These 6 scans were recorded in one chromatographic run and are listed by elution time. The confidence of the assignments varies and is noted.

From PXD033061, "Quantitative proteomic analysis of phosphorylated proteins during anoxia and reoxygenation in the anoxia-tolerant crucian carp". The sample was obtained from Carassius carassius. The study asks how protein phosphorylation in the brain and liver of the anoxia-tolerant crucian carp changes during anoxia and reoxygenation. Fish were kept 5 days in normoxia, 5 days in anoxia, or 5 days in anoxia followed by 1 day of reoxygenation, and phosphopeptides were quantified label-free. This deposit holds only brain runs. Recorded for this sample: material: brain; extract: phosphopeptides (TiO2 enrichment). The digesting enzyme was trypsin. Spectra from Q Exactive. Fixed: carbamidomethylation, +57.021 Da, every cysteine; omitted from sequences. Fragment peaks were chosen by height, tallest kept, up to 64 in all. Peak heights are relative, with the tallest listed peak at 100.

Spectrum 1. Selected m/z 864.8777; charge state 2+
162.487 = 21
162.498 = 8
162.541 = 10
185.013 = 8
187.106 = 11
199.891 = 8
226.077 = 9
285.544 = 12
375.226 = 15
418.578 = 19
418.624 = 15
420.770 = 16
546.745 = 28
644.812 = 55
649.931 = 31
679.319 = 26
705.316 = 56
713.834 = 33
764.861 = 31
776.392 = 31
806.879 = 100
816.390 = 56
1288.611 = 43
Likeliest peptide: VSSS(+79.97)PDSNVTYHVEK 0.90
Calculated monoisotopic mass: 1727.7404 Da | Bond coverage: 4 of 14
Fragment ions:
162.487 = 21 <unassigned>
162.498 = 8 <unassigned>
162.541 = 10 <unassigned>
185.013 = 8 <unassigned>
187.106 = 11 <b2>
199.891 = 8 <unassigned>
226.077 = 9 <unassigned>
285.544 = 12 <unassigned>
375.226 = 15 <y3>
418.578 = 19 <unassigned>
418.624 = 15 <unassigned>
420.770 = 16 <unassigned>
546.745 = 28 <unassigned>
644.812 = 55 <y11++>
649.931 = 31 <unassigned>
679.319 = 26 <y12-H3PO4++>
705.316 = 56 <unassigned>
713.834 = 33 <unassigned>
764.861 = 31 <unassigned>
776.392 = 31 <y6>
806.879 = 100 <unassigned>
816.390 = 56 <unassigned>
1288.611 = 43 <y11>

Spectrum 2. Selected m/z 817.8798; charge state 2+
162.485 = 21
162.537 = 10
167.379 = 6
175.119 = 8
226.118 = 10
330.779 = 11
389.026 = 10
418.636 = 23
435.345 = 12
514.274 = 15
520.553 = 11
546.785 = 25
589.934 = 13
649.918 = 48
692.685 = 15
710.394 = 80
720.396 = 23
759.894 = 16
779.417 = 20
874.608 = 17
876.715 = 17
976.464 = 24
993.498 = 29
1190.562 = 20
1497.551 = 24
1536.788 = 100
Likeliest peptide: ATANSVDVS(+79.97)PVTTHR 0.99
Calculated monoisotopic mass: 1633.7461 Da | Bond coverage: 5 of 14
Fragment ions:
162.485 = 21 <unassigned>
162.537 = 10 <unassigned>
167.379 = 6 <unassigned>
175.119 = 8 <y1>
226.118 = 10 <b3-H2O>
330.779 = 11 <unassigned>
389.026 = 10 <unassigned>
418.636 = 23 <unassigned>
435.345 = 12 <unassigned>
514.274 = 15 <y4>
520.553 = 11 <unassigned>
546.785 = 25 <y10-H3PO4++>
589.934 = 13 <unassigned>
649.918 = 48 <unassigned>
692.685 = 15 <unassigned>
710.394 = 80 <y6>
720.396 = 23 <unassigned>
759.894 = 16 <unassigned>
779.417 = 20 <y7-H3PO4>
874.608 = 17 <unassigned>
876.715 = 17 <unassigned>
976.464 = 24 <y8>
993.498 = 29 <y9-H3PO4>
1190.562 = 20 <y10>
1497.551 = 24 <unassigned>
1536.788 = 100 <unassigned>

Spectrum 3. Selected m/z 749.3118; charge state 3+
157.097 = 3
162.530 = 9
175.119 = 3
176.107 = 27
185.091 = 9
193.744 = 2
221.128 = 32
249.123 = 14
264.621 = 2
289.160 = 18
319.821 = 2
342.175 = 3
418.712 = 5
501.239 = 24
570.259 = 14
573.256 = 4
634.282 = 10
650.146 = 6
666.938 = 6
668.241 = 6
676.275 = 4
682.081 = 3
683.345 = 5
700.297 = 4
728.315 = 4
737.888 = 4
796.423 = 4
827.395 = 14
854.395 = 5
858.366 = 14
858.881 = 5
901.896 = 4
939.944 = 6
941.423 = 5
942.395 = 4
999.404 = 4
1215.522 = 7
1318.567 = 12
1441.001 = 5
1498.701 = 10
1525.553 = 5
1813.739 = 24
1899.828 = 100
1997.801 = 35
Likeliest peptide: FTPSPYHGMSSEGSLS(+79.97)PDNR 0.99
Calculated monoisotopic mass: 2244.9147 Da | Bond coverage: 6 of 19
Fragment ions:
157.097 = 3 <internal-PS-CO>
162.530 = 9 <unassigned>
175.119 = 3 <y1>
176.107 = 27 <unassigned>
185.091 = 9 <internal-PS>
193.744 = 2 <unassigned>
221.128 = 32 <a2>
249.123 = 14 <b2>
264.621 = 2 <unassigned>
289.160 = 18 <y2>
319.821 = 2 <unassigned>
342.175 = 3 <y6-H3PO4++>
418.712 = 5 <unassigned>
501.239 = 24 <y4>
570.259 = 14 <y5-H3PO4>
573.256 = 4 <unassigned>
634.282 = 10 <unassigned>
650.146 = 6 <unassigned>
666.938 = 6 <unassigned>
668.241 = 6 <y5>
676.275 = 4 <unassigned>
682.081 = 3 <unassigned>
683.345 = 5 <y6-H3PO4>
700.297 = 4 <unassigned>
728.315 = 4 <y14-H3PO4++>
737.888 = 4 <unassigned>
796.423 = 4 <unassigned>
827.395 = 14 <y8-H3PO4>
854.395 = 5 <unassigned>
858.366 = 14 <y16-H3PO4++>
858.881 = 5 <unassigned>
901.896 = 4 <y17-H3PO4++>
939.944 = 6 <unassigned>
941.423 = 5 <unassigned>
942.395 = 4 <unassigned>
999.404 = 4 <y18++>
1215.522 = 7 <unassigned>
1318.567 = 12 <y13-H3PO4>
1441.001 = 5 <unassigned>
1498.701 = 10 <unassigned>
1525.553 = 5 <unassigned>
1813.739 = 24 <y16>
1899.828 = 100 <y18-H3PO4>
1997.801 = 35 <y18>

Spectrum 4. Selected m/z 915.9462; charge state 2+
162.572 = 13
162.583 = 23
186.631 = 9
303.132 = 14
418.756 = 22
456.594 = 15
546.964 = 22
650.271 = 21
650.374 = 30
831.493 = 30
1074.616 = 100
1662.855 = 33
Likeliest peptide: SSQSS(+79.97)SLGSVINSISGIK 0.25; else SSQS(+79.97)SSLGSVINSISGIK 0.15; else SSQSSS(+79.97)LGSVINSISGIK 0.10
Fragment ions (first sequence):
162.572 = 13 <unassigned>
162.583 = 23 <unassigned>
186.631 = 9 <unassigned>
303.132 = 14 <b3>
418.756 = 22 <unassigned>
456.594 = 15 <unassigned>
546.964 = 22 <unassigned>
650.271 = 21 <unassigned>
650.374 = 30 <unassigned>
831.493 = 30 <y8>
1074.616 = 100 <y11>
1662.855 = 33 <unassigned>

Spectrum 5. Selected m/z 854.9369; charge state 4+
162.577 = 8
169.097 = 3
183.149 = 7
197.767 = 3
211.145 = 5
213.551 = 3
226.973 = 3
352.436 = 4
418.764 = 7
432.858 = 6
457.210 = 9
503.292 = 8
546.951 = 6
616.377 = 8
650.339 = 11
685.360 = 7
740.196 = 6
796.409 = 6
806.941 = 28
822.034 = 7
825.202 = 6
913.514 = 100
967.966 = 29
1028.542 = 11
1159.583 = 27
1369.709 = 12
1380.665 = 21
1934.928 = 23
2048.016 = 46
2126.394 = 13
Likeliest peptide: AANSPDHKPWLYPIQSELPLMDPAELSIQR 0.90
Calculated monoisotopic mass: 3415.7235 Da | Bond coverage: 8 of 29
Fragment ions:
162.577 = 8 <unassigned>
169.097 = 3 <internal-PA>
183.149 = 7 <internal-PI-CO>
197.767 = 3 <unassigned>
211.145 = 5 <internal-PI>
213.551 = 3 <unassigned>
226.973 = 3 <unassigned>
352.436 = 4 <unassigned>
418.764 = 7 <unassigned>
432.858 = 6 <unassigned>
457.210 = 9 <internal-PLMD>
503.292 = 8 <y4>
546.951 = 6 <unassigned>
616.377 = 8 <y5>
650.339 = 11 <unassigned>
685.360 = 7 <y12++>
740.196 = 6 <unassigned>
796.409 = 6 <unassigned>
806.941 = 28 <unassigned>
822.034 = 7 <unassigned>
825.202 = 6 <unassigned>
913.514 = 100 <y8>
967.966 = 29 <b17++>
1028.542 = 11 <y9>
1159.583 = 27 <y10>
1369.709 = 12 <y12>
1380.665 = 21 <b12>
1934.928 = 23 <b17>
2048.016 = 46 <b18>
2126.394 = 13 <unassigned>

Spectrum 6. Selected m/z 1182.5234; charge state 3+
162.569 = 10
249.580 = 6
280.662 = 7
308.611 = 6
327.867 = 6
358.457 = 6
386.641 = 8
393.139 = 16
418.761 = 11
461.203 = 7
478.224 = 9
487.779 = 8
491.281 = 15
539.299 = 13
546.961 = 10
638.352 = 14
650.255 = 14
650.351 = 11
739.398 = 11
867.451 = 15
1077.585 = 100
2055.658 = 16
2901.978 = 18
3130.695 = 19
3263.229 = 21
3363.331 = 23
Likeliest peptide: YNDLLTLDDLENLTS(+79.97)DQS(+79.97)EEPLQTFSSGLK 0.15; else YNDLLT(+79.97)LDDLENLTSDQS(+79.97)EEPLQTFSSGLK 0.15; else YNDLLTLDDLENLT(+79.97)SDQS(+79.97)EEPLQTFSSGLK 0.10; else YNDLLT(+79.97)LDDLENLTS(+79.97)DQSEEPLQTFSSGLK 0.10
Fragment ions (first sequence):
162.569 = 10 <unassigned>
249.580 = 6 <unassigned>
280.662 = 7 <unassigned>
308.611 = 6 <unassigned>
327.867 = 6 <unassigned>
358.457 = 6 <unassigned>
386.641 = 8 <unassigned>
393.139 = 16 <b3>
418.761 = 11 <unassigned>
461.203 = 7 <unassigned>
478.224 = 9 <unassigned>
487.779 = 8 <unassigned>
491.281 = 15 <y5>
539.299 = 13 <y10++>
546.961 = 10 <unassigned>
638.352 = 14 <y6>
650.255 = 14 <unassigned>
650.351 = 11 <unassigned>
739.398 = 11 <y7>
867.451 = 15 <y8>
1077.585 = 100 <y10>
2055.658 = 16 <unassigned>
2901.978 = 18 <unassigned>
3130.695 = 19 <unassigned>
3263.229 = 21 <unassigned>
3363.331 = 23 <unassigned>